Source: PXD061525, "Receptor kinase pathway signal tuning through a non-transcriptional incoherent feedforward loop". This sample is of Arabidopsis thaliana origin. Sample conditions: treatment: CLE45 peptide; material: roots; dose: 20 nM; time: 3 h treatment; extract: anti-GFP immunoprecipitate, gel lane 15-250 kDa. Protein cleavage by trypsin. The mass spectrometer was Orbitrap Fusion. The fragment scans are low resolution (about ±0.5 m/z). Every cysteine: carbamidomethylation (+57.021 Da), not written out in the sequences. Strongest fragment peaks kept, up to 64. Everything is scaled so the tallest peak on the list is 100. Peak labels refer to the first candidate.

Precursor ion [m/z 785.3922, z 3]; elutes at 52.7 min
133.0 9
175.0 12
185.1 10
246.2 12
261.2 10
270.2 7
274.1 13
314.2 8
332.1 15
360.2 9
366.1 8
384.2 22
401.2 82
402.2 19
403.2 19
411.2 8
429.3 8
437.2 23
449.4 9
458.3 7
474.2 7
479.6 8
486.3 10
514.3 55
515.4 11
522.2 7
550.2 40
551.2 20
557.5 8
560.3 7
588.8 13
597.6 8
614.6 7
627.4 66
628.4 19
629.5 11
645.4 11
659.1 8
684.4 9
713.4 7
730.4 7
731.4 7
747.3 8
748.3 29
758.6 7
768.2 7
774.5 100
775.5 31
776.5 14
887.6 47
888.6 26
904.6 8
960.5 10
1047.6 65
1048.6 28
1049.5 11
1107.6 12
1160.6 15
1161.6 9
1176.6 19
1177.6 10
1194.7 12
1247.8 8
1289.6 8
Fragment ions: y1 at 175.0, y3 at 401.2, y4 at 514.3, y5 at 627.4, y6 at 774.5, y7 at 887.6, y8 at 1047.6, y9 at 1160.6, y10 at 1247.8, b2 at 185.1, b3 at 332.1, b4 at 403.2, b5 at 550.2, b7 at 748.3, b9 at 960.5, b10 at 1107.6, b11++ at 597.6, y3-NH3 at 384.2, b7-H2O at 730.4, b11-H2O++ at 588.8, b12-H2O at 1289.6, b12-H2O++ at 645.4, a5 at 522.2, b3-H2O or y5++ at 314.2, y3 iso1 at 402.2, y4 iso1 at 515.4, b5 iso1 at 551.2, y5 iso1 at 628.4, y6 iso1 at 775.5, y7 iso1 at 888.6, y8 iso1 at 1048.6, y9 iso1 at 1161.6
Likeliest peptide: ALM[Oxidation]AM[Oxidation]PTPDFSLCLFLIPER (high)
Modifications: oxidation on M3 and oxidation on M5
Molecular formula: C106H168N24O30S3
Monoisotopic mass: 2353.1520 Da
Error: +1.2 ppm
Bond coverage: 15 of 19